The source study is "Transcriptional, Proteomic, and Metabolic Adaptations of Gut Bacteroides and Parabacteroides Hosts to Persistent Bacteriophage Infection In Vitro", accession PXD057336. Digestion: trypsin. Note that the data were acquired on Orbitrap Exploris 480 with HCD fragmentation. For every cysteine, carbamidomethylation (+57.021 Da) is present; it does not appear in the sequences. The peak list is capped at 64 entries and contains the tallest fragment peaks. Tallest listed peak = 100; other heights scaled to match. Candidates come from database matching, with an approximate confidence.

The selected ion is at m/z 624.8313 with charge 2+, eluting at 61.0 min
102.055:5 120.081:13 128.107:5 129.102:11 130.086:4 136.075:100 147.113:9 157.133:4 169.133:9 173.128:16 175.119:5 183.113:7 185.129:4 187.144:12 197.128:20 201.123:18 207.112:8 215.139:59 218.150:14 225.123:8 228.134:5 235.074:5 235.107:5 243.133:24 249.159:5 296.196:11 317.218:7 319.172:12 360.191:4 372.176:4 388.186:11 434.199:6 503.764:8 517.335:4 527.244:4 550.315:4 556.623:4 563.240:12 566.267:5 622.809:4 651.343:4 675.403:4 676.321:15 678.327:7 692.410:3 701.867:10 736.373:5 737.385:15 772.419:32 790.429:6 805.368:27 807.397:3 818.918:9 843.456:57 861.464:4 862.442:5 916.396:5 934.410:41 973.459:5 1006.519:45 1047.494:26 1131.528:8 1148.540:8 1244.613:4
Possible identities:
1. ELYAN[Ammonia-loss]GTSLVAK, probability 75%
Precursor neutral mass: 1247.648 Da
Fragment assignments:
102.055 → a1
129.102 → y1-H2O
130.086 → y1-NH3
136.075 → immonium Y
147.113 → y1
201.123 → y2-NH3
207.112 → internal-YA-CO
215.139 → a2
218.150 → y2
225.123 → b2-H2O
235.107 → internal-YA
243.133 → b2
317.218 → y3
388.186 → b3-H2O
503.764 → y10²⁺
517.335 → y5
675.403 → y7
772.419 → y8
843.456 → y9
1006.519 → y10